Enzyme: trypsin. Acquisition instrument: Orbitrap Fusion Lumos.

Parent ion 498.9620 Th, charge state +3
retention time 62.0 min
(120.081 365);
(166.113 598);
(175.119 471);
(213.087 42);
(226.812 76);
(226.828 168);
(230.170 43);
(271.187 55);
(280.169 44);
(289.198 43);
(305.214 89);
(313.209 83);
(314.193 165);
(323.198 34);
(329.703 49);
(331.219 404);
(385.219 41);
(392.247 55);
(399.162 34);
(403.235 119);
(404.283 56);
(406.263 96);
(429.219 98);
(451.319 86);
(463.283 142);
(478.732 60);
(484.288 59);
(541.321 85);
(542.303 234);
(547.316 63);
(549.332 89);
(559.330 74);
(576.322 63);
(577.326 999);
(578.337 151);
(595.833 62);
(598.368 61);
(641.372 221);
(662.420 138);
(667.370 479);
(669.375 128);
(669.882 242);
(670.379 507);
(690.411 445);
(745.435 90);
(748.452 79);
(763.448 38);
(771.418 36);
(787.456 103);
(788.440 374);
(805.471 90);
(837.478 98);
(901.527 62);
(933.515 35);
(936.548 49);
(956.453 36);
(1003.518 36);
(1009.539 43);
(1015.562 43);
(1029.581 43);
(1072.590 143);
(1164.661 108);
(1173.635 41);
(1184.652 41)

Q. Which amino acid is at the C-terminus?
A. Arginine (R)

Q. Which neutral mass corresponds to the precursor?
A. Subtract 1.00728 from the m/z and multiply the result by 3: 1493.864 Da.

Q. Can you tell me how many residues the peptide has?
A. Residue count: 10.

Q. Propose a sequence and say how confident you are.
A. (tmtpro)-TGNIFVLDRR
Probability: 99%

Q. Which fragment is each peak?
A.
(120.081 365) Imm-F;
(166.113 598) y2^2;
(175.119 471) y1;
(213.087 42) n/a;
(226.812 76) n/a;
(226.828 168) n/a;
(230.170 43) n/a;
(271.187 55) n/a;
(280.169 44) y4^2;
(289.198 43) n/a;
(305.214 89) intact tag;
(313.209 83) y2-H2O;
(314.193 165) y2-NH3;
(323.198 34) n/a;
(329.703 49) y5^2;
(331.219 404) y2;
(385.219 41) int(LDR);
(392.247 55) n/a;
(399.162 34) n/a;
(403.235 119) y6^2;
(404.283 56) n/a;
(406.263 96) b1;
(429.219 98) y3-NH3;
(451.319 86) n/a;
(463.283 142) b2;
(478.732 60) n/a;
(484.288 59) int(VLDR);
(541.321 85) y4-H2O;
(542.303 234) y4-NH3;
(547.316 63) n/a;
(549.332 89) a3;
(559.330 74) y4;
(576.322 63) n/a;
(577.326 999) b3;
(578.337 151) n/a;
(595.833 62) n/a;
(598.368 61) n/a;
(641.372 221) y5-NH3;
(662.420 138) n/a;
(667.370 479) n/a;
(669.375 128) n/a;
(669.882 242) n/a;
(670.379 507) n/a;
(690.411 445) b4;
(745.435 90) n/a;
(748.452 79) n/a;
(763.448 38) n/a;
(771.418 36) n/a;
(787.456 103) y6-H2O;
(788.440 374) y6-NH3;
(805.471 90) y6;
(837.478 98) b5;
(901.527 62) y7-NH3;
(933.515 35) n/a;
(936.548 49) b6;
(956.453 36) n/a;
(1003.518 36) n/a;
(1009.539 43) n/a;
(1015.562 43) y8-NH3;
(1029.581 43) n/a;
(1072.590 143) y9-NH3;
(1164.661 108) b8;
(1173.635 41) n/a;
(1184.652 41) n/a

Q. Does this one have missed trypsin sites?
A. 1 in total, after R9.